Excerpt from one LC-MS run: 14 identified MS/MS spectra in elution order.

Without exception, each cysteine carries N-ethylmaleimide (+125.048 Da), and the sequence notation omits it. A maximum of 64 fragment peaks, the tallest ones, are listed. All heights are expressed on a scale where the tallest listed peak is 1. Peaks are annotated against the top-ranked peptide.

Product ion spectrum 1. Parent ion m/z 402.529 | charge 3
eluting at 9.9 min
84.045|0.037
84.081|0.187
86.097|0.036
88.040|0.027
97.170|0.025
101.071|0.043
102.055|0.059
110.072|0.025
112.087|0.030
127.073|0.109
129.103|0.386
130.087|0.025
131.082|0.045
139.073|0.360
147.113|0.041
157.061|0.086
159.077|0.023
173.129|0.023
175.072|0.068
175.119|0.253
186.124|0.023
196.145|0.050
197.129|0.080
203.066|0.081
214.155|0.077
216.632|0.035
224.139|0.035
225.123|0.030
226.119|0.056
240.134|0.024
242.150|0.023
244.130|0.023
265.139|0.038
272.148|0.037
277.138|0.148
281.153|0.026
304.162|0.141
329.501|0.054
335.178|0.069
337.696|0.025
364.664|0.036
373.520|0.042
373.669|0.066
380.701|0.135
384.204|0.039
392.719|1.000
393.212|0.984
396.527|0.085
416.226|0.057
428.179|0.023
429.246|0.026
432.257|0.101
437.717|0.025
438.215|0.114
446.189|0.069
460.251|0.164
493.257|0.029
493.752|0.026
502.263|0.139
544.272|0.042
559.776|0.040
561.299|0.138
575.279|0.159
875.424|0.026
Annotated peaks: 175.119 y1, 304.162 y2, 460.251 y4, 575.279 y5, 380.701 y7^2+, 875.424 y8, 438.215 y8^2+, 502.263 y9^2+, 335.178 y9^3+, 559.776 y10^2+, 373.520 y10^3+, 203.066 b2, 446.189 b4, 373.669 b7^2+, 493.257 y9-18^2+, 493.752 y9-17^2+, 428.179 b4-18, 364.664 b7-18^2+, 175.072 a2, 396.527 prec-18^3+, 429.246 int. KDGK, 84.045 E-18 immonium, 84.081 K-17 immonium, 88.040 D immonium, 102.055 E immonium, 112.087 R-17 immonium
Putative peptide: SDKDGKDGVER
Confidence: confident, 99%

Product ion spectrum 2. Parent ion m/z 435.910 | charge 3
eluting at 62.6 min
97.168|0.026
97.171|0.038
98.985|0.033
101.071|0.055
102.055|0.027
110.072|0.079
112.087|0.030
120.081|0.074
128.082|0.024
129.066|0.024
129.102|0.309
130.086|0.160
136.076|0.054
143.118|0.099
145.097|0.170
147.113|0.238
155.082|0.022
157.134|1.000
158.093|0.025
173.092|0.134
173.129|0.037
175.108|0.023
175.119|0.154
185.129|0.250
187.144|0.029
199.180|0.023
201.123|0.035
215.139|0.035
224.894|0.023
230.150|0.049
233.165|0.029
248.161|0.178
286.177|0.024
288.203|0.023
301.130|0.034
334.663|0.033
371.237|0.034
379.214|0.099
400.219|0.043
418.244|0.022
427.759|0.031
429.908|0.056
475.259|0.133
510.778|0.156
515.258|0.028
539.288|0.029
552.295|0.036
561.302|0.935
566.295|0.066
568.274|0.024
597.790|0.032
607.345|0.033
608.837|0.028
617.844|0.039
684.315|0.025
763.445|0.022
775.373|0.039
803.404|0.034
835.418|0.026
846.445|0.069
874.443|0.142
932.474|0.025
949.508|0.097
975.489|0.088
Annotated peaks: 147.113 y1, 248.161 y2, 607.345 y5, 763.445 y6, 949.508 y8, 475.259 y8^2+, 510.778 y9^2+, 561.302 y10^2+, 617.844 y11^2+, 185.129 b2, 286.177 b3, 129.102 y1-18, 130.086 y1-17, 230.150 y2-18, 552.295 y10-18^2+, 608.837 y11-18^2+, 157.134 a2, 429.908 prec-18^3+, 145.097 int. TA-28, 155.082 int. TA-18, 173.092 int. TA, 173.129 int. VT-28, 187.144 int. IT-28, 201.123 int. VT, 215.139 int. IT, 112.087 R-17 immonium, 136.076 Y immonium
Putative peptide: AITAADRPYVTK
Confidence: confident, 99%

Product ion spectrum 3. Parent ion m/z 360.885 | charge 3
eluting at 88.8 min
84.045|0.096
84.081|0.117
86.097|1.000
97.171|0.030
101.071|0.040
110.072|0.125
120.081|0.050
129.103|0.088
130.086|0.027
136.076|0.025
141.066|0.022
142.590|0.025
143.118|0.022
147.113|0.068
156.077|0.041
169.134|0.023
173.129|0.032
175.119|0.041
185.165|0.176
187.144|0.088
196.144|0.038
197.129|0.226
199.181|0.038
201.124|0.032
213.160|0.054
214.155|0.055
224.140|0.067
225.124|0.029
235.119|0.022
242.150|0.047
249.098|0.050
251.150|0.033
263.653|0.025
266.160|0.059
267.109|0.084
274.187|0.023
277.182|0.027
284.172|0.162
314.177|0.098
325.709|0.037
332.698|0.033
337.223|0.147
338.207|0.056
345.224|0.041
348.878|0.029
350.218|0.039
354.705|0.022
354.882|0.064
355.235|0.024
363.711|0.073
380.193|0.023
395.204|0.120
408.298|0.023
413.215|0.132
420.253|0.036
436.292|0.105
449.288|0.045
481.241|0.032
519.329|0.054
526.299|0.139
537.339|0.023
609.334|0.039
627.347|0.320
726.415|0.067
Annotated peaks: 147.113 y1, 284.172 y2, 142.590 y2^2+, 413.215 y3, 526.299 y4, 263.653 y4^2+, 627.347 y5, 314.177 y5^2+, 726.415 y6, 363.711 y6^2+, 420.253 y7^2+, 242.150 b2, 355.235 b3, 129.103 y1-18, 130.086 y1-17, 266.160 y2-18, 395.204 y3-18, 609.334 y5-18, 354.705 y6-18^2+, 224.140 b2-18, 225.124 b2-17, 337.223 b3-18, 338.207 b3-17, 436.292 b4-18, 537.339 b5-18, 101.071 a1, 214.155 a2, 354.882 prec-18^3+, 173.129 int. VT-28, 185.165 int. LV-28, 201.124 int. VT, 213.160 int. LV, 249.098 int. EH-18, 267.109 int. EH, 380.193 int. IEH, 481.241 int. TIEH, 84.045 E-18 immonium, 84.081 K-17 immonium, 86.097 L/I immonium, 110.072 H immonium
Putative peptide: QLLVTIEHK
Confidence: confident, 99%

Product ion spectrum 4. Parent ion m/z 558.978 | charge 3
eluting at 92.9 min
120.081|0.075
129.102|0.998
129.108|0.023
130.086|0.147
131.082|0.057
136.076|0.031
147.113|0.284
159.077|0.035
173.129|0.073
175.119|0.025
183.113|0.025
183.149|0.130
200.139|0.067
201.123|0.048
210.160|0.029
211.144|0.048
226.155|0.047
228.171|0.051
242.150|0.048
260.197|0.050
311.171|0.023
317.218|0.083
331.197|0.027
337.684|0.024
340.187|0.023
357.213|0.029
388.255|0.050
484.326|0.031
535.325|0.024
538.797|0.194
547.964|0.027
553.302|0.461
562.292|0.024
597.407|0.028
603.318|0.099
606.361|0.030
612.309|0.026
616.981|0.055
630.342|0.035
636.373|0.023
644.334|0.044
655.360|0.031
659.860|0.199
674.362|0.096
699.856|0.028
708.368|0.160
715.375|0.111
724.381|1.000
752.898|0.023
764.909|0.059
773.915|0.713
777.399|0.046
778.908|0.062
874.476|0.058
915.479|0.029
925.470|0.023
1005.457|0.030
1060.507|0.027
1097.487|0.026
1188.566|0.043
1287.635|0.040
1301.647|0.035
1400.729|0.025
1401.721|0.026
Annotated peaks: 147.113 y1, 260.197 y2, 317.218 y3, 388.255 y4, 535.325 y5, 606.361 y6, 538.797 y10^2+, 603.318 y11^2+, 659.860 y12^2+, 724.381 y13^2+, 773.915 y14^2+, 228.171 b2, 357.213 b3, 644.334 b11^2+, 708.368 b13^2+, 764.909 b14^2+, 129.102 y1-18, 130.086 y1-17, 715.375 y13-18^2+, 210.160 b2-18, 211.144 b2-17, 340.187 b3-17, 562.292 b10-17^2+, 699.856 b13-17^2+, 553.302 prec-17^3+, 242.150 int. AGL, 120.081 F immonium
Putative peptide: KVEIEGRQEAFAGLK
Confidence: confident, 99%

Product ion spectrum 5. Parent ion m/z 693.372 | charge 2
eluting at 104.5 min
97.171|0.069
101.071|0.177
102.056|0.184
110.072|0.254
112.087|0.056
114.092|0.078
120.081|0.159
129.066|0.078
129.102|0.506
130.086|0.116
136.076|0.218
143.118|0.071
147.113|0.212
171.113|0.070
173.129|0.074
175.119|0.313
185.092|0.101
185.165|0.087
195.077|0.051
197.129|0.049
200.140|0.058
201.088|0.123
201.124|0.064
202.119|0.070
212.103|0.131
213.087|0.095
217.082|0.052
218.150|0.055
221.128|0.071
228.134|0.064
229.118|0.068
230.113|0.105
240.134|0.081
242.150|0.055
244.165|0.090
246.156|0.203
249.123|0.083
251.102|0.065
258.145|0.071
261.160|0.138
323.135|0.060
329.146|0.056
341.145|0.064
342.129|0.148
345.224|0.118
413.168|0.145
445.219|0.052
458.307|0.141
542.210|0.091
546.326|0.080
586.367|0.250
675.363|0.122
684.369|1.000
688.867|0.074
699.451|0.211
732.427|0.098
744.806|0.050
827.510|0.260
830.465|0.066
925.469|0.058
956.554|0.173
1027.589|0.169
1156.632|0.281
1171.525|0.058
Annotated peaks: 175.119 y1, 246.156 y2, 345.224 y3, 458.307 y4, 586.367 y5, 699.451 y6, 827.510 y7, 956.554 y8, 1027.589 y9, 1156.632 y10, 230.113 b2, 212.103 b2-18, 213.087 b2-17, 341.145 b3-18, 342.129 b3-17, 413.168 b4-17, 542.210 b5-17, 101.071 a1, 202.119 a2, 684.369 prec-18^2+, 143.118 int. VA-28, 171.113 int. VA, 201.088 int. EA, 242.150 int. QL, 329.146 int. AEQ, 102.056 E immonium, 112.087 R-17 immonium
Putative peptide: QTEAEQLQLVAR
Confidence: confident, 99%

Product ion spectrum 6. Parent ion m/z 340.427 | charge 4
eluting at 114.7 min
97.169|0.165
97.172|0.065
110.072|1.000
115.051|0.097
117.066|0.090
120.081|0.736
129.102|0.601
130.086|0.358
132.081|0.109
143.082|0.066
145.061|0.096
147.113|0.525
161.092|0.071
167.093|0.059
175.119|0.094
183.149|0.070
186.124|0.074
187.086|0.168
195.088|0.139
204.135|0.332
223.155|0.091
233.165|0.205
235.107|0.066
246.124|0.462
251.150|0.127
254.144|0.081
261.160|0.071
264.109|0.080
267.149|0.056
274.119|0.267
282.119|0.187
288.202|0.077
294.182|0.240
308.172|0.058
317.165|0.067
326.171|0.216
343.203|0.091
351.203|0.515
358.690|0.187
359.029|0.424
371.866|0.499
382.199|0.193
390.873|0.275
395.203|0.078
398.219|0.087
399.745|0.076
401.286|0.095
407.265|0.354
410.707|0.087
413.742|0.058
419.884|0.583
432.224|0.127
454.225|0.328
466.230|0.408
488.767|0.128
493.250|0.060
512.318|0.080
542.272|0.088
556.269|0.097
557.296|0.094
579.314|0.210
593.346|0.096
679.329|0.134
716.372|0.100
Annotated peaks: 147.113 y1, 204.135 y2, 351.203 y3, 466.230 y4, 579.314 y5, 716.372 y6, 358.690 y6^2+, 432.224 y7^2+, 488.767 y8^2+, 557.296 y9^2+, 371.866 y9^3+, 390.873 y10^3+, 419.884 y11^3+, 129.102 y1-18, 130.086 y1-17, 186.124 y2-18, 161.092 a2, 117.066 int. SG-28, 145.061 int. SG, 167.093 int. GH-28, 195.088 int. GH, 223.155 int. HL-28, 233.165 int. LF-28, 251.150 int. HL, 261.160 int. LF, 264.109 int. SGH-18, 282.119 int. SGH, 308.172 int. GHL, 395.203 int. SGHL, 398.219 int. HLF, 110.072 H immonium, 120.081 F immonium
Putative peptide: TSGHLFHIDFGK
Confidence: confident, 99%

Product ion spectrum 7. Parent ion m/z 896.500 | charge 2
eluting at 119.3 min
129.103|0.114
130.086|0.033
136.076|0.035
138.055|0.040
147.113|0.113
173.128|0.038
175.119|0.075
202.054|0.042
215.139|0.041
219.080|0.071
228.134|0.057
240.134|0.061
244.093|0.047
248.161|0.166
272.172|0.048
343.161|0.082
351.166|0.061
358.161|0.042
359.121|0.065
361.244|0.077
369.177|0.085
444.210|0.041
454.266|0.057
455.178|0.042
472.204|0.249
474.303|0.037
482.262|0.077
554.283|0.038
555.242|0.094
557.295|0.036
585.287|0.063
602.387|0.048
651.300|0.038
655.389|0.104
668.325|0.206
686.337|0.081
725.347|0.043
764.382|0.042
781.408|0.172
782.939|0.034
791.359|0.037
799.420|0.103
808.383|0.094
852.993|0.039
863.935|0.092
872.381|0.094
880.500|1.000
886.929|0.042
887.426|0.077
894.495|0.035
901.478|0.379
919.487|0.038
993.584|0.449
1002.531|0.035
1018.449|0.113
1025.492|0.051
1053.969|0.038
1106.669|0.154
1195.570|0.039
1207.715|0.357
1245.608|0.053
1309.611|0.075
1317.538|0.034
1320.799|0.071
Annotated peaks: 175.119 y1, 272.172 y2, 655.389 y6, 880.500 y8, 993.584 y9, 1106.669 y10, 1207.715 y11, 1320.799 y12, 782.939 y14^2+, 228.134 b2, 343.161 b3, 472.204 b4, 585.287 b5, 686.337 b6, 799.420 b7, 455.178 b4-17, 668.325 b6-18, 781.408 b7-18, 894.495 b8-18, 444.210 a4, 557.295 a5, 215.139 int. IT, 358.161 int. DEI, 359.121 int. NDE
Putative peptide: INDEITIIPQPASKPR
Confidence: confident, 99%

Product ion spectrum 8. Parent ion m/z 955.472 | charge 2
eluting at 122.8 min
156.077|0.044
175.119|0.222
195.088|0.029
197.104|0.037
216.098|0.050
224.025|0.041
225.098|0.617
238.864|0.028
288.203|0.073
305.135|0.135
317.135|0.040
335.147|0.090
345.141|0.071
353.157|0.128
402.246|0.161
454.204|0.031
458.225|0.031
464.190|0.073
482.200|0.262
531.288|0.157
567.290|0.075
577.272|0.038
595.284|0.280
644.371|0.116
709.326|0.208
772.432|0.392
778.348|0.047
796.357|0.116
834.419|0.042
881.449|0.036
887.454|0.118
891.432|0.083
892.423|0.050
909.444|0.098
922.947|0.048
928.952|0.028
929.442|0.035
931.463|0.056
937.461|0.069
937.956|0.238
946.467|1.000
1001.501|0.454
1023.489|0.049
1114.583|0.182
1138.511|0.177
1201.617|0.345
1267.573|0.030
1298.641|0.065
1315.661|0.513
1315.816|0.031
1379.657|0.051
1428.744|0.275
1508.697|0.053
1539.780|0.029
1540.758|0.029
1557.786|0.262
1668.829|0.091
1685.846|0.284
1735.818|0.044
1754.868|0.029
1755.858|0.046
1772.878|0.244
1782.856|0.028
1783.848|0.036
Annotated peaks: 175.119 y1, 288.203 y2, 402.246 y3, 531.288 y4, 644.371 y5, 772.432 y6, 887.454 y7, 1001.501 y8, 1114.583 y9, 1201.617 y10, 1315.661 y11, 1428.744 y12, 1557.786 y13, 1685.846 y14, 1772.878 y15, 225.098 b2, 353.157 b3, 482.200 b4, 595.284 b5, 709.326 b6, 796.357 b7, 909.444 b8, 1023.489 b9, 1138.511 b10, 1379.657 b12, 1508.697 b13, 1735.818 b15, 1298.641 y11-17, 1539.780 y13-18, 1540.758 y13-17, 1668.829 y14-17, 834.419 y14-18^2+, 1754.868 y15-18, 1755.858 y15-17, 335.147 b3-18, 464.190 b4-18, 577.272 b5-18, 778.348 b7-18, 891.432 b8-18, 892.423 b8-17, 197.104 a2, 454.204 a4, 567.290 a5, 881.449 a8, 946.467 prec-18^2+, 216.098 int. SQ, 345.141 int. SQE, 458.225 int. SQEL
Putative peptide: HSQELNSINDQLENLR
Confidence: confident, 99%

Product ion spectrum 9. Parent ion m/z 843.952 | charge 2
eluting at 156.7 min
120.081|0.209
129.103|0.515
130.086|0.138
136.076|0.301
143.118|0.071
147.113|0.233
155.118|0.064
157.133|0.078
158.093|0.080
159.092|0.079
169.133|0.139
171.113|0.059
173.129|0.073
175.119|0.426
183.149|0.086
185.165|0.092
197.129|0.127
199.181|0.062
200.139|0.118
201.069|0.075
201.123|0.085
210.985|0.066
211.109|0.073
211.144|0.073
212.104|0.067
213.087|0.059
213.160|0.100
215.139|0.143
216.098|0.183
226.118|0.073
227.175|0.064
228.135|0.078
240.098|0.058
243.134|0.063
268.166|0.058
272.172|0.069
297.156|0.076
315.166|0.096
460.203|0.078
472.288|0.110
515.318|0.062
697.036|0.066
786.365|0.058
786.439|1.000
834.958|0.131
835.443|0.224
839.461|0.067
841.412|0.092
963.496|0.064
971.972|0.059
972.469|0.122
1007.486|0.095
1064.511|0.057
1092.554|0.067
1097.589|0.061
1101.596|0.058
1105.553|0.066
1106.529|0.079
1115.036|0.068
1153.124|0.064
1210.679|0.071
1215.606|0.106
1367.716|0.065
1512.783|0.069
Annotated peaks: 175.119 y1, 472.288 y4, 786.439 y15^2+, 460.203 b5, 1215.606 b12, 1512.783 b15, 158.093 y1-17, 1097.589 y10-17, 1210.679 y11-17, 835.443 prec-17^2+
Putative peptide: DSSGLLANMGLRPSIR
Confidence: fairly confident, 90%

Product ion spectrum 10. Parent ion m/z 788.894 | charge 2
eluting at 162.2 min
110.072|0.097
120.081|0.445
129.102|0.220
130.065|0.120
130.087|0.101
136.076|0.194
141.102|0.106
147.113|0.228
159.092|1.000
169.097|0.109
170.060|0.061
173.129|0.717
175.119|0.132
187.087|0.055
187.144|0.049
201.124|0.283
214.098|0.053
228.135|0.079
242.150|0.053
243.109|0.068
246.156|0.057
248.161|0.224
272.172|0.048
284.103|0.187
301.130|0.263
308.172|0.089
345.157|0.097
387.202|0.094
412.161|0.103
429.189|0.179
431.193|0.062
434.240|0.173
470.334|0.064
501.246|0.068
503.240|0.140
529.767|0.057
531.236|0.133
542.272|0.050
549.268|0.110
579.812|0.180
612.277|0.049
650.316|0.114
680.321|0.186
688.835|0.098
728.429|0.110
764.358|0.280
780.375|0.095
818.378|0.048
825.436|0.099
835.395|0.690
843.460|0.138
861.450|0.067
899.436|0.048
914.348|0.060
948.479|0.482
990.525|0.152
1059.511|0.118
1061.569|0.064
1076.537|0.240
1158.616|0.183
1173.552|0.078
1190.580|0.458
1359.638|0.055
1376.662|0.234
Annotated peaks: 147.113 y1, 248.161 y2, 434.240 y3, 549.268 y4, 650.316 y5, 764.358 y6, 835.395 y7, 948.479 y8, 1076.537 y9, 1190.580 y10, 1376.662 y11, 688.835 y11^2+, 201.124 b2, 387.202 b3, 501.246 b4, 129.102 y1-18, 130.087 y1-17, 1059.511 y9-17, 529.767 y9-18^2+, 1173.552 y10-17, 1359.638 y11-17, 680.321 y11-17^2+, 612.277 b5-17, 173.129 a2, 780.375 prec-17^2+, 242.150 int. QL, 243.109 int. NQ, 301.130 int. WN, 429.189 int. WNQ, 542.272 int. WNQL, 159.092 W immonium
Putative peptide: TVWNQLANTDWTK
Confidence: confident, 99%

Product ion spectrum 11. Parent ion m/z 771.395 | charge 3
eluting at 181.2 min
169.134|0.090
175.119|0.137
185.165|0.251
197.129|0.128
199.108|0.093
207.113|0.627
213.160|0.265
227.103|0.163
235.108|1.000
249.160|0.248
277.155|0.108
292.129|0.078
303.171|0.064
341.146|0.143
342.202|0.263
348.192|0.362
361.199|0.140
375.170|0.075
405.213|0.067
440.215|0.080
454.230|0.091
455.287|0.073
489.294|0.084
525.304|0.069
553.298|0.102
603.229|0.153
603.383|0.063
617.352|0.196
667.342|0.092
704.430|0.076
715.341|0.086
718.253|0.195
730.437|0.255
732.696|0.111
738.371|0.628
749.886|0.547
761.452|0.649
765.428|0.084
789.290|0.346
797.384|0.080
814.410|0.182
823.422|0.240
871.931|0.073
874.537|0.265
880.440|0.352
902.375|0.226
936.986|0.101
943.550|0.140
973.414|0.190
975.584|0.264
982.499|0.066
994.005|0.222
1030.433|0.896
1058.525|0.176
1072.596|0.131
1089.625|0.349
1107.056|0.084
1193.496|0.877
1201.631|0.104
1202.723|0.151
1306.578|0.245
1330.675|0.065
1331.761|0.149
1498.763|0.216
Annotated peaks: 175.119 y1, 361.199 y2, 489.294 y3, 617.352 y4, 730.437 y5, 943.550 y7, 1072.596 y8, 1201.631 y9, 1330.675 y10, 1498.763 y12, 749.886 y12^2+, 823.422 y13^2+, 880.440 y14^2+, 936.986 y15^2+, 994.005 y16^2+, 1058.525 y17^2+, 1107.056 y18^2+, 738.371 y18^3+, 197.129 b2, 440.215 b4, 553.298 b5, 667.342 b6, 814.410 b7, 982.499 b9, 871.931 y14-17^2+, 797.384 b7-17, 169.134 a2, 525.304 a5, 341.146 int. PEN, 454.230 int. PENI, 715.341 int. PENINF
Putative peptide: VPENINFPAEEENVLQKWR
Confidence: confident, 99%
Another precursor seems to contribute: AYIYGALADCCK, 2+, precursor 770.85. Ions: 235.108 b2, 348.192 b3, 375.170 y2, 603.229 y3, 718.253 y4, 789.290 y5, 902.375 y6, 973.414 y7, 1030.433 y8, 1193.496 y9, 1306.578 y10

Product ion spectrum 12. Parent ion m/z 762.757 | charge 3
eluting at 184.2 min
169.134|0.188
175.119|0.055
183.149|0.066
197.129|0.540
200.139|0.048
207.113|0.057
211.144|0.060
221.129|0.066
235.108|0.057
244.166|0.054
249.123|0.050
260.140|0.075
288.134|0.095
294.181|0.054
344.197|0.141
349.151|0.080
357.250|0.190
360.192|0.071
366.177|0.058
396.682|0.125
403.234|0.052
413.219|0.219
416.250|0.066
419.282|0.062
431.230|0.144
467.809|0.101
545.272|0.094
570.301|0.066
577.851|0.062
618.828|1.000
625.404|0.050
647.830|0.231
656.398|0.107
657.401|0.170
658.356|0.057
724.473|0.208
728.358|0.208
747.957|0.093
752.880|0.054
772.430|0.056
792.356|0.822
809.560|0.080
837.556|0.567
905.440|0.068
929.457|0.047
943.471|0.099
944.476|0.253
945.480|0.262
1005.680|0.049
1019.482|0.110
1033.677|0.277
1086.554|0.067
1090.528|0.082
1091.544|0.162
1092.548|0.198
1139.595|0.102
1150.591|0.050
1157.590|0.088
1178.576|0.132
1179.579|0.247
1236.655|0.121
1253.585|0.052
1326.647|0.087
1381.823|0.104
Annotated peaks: 792.356 y7, 396.682 y7^2+, 905.440 y8, 1019.482 y9, 1090.528 y10, 1253.585 y11, 625.404 b5, 724.473 b6, 837.556 b7, 419.282 b7^2+, 467.809 b8^2+, 1033.677 b9, 1381.823 b12, 747.957 b13^2+, 200.139 y2-18, 728.358 y7-64, 809.560 a7, 1005.680 a9, 349.151 int. YAN, 360.192 int. PVY, 431.230 int. PVYA, 545.272 int. PVYAN, 658.356 int. PVYANL
Putative peptide: IRELIVIPVYANLPSDM(ox)QAK
Confidence: fairly confident, 90%

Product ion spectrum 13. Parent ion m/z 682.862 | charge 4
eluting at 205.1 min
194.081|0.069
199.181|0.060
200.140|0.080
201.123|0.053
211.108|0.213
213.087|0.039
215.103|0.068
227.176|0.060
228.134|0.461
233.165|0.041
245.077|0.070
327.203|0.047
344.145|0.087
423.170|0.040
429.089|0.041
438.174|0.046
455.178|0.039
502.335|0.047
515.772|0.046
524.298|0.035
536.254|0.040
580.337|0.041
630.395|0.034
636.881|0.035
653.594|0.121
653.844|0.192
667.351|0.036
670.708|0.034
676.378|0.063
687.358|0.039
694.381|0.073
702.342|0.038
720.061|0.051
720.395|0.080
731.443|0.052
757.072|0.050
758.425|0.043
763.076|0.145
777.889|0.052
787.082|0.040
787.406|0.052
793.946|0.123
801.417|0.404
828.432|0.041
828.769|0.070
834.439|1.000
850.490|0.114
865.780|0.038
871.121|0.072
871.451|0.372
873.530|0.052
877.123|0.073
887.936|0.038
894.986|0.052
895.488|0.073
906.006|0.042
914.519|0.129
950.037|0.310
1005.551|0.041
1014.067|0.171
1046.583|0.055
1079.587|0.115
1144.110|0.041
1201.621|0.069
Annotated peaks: 502.335 y4, 630.395 y5, 731.443 y6, 694.381 y11^2+, 758.425 y12^2+, 793.946 y13^2+, 850.490 y14^2+, 914.519 y15^2+, 950.037 y16^2+, 1014.067 y17^2+, 676.378 y17^3+, 1079.587 y18^2+, 720.061 y18^3+, 1144.110 y19^2+, 763.076 y19^3+, 1201.621 y20^2+, 801.417 y20^3+, 834.439 y21^3+, 877.123 y22^3+, 228.134 b2, 327.203 b3, 906.006 y15-17^2+, 1005.551 y17-17^2+, 211.108 b2-17, 200.140 a2, 199.181 int. LL-28, 215.103 int. VD, 227.176 int. LL, 245.077 int. DE, 344.145 int. VDE, 720.395 y18^3+ iso1
Putative peptide: VQVDEMQAQLAKREEELTQTLLR
Confidence: confident, 99%

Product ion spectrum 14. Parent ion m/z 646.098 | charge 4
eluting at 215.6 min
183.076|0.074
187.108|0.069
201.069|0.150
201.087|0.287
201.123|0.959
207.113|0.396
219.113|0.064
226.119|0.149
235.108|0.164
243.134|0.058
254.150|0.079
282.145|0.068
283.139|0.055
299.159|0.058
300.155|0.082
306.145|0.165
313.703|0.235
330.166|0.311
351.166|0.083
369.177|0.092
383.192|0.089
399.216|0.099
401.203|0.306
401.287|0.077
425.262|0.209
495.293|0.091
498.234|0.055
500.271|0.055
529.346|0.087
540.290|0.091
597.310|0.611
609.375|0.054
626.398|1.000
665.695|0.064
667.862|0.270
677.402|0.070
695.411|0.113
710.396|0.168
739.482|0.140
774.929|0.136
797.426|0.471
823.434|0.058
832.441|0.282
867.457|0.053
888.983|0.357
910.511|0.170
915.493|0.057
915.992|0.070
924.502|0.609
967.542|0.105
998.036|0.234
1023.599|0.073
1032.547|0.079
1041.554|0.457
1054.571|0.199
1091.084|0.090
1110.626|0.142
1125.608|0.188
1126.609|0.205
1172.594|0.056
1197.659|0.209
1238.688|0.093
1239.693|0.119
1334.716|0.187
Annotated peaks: 425.262 y3, 540.290 y4, 597.310 y5, 299.159 y5^2+, 710.396 y6, 797.426 y7, 399.216 y7^2+, 910.511 y8, 1023.599 y9, 1110.626 y10, 1197.659 y11, 1334.716 y12, 667.862 y12^2+, 774.929 y14^2+, 832.441 y15^2+, 888.983 y16^2+, 924.502 y17^2+, 998.036 y18^2+, 665.695 y18^3+, 1041.554 y19^2+, 1091.084 y20^2+, 1126.609 y21^2+, 201.123 b2, 330.166 b3, 401.203 b4, 500.271 b5, 823.434 y15-18^2+, 915.493 y17-18^2+, 915.992 y17-17^2+, 1032.547 y19-18^2+, 383.192 b4-18, 183.076 int. EA-18, 187.108 int. VS, 201.087 int. EA, 207.113 int. SF-28, 219.113 int. FA, 235.108 int. SF, 243.134 int. LE, 282.145 int. EAV-18, 300.155 int. EAV, 306.145 int. SFA
Putative peptide: SLEAVSFALDTIHSSLLSLGDLHR
Confidence: confident, 99%

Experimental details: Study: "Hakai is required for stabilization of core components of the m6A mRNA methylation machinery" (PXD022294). Source species: Drosophila melanogaster. Sample conditions: strain: S2R+; material: cells; genotype: control knockdown (lacZ dsRNA). The proteins were cleaved with trypsin. Acquired on Q Exactive Plus with HCD.